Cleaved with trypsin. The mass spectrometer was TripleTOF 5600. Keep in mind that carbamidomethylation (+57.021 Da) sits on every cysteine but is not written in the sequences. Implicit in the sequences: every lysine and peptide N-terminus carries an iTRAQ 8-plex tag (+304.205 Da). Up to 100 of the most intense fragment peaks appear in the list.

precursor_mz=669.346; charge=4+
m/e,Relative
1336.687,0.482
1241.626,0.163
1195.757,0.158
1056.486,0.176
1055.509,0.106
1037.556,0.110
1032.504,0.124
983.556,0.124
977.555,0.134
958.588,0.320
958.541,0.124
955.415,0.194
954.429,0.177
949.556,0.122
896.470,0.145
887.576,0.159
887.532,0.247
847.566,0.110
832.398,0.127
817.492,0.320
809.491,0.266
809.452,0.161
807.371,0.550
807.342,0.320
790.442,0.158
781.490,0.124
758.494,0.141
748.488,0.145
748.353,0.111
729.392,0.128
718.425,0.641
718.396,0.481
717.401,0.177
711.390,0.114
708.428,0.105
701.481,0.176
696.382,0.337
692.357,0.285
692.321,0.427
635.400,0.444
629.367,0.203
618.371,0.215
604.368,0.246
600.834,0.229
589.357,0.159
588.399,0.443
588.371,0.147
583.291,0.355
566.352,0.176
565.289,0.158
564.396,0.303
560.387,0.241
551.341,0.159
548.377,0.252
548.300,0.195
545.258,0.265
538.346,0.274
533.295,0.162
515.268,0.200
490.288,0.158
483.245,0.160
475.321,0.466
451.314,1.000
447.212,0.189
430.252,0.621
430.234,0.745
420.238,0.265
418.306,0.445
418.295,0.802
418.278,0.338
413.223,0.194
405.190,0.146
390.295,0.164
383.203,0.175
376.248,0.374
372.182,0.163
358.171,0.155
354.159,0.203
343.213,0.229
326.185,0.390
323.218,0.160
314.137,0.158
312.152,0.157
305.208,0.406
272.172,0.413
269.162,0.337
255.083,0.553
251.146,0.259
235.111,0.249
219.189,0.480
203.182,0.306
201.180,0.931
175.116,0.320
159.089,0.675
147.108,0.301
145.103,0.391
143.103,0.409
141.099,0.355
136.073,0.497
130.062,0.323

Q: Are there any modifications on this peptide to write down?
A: Yes. To be listed: deamidation on N14.

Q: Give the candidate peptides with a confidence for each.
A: LWNVQTGQQLFTFN(deam)FDSPAR
Certainty: confident

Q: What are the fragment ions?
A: 418.295 b1; 430.234 y4; 718.425 b3; 807.371 y7; 326.185 y3-NH3; 817.492 b4; 175.116 y1; 545.258 y5; 604.368 b2; 343.213 y3; 413.223 y4-NH3; 954.429 y8; 390.295 a1

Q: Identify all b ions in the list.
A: b1, b2, b3 and b4.

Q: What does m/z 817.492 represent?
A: m/z 817.492 corresponds to b4, i.e. the first 4 residues (LWNV), charge 1+.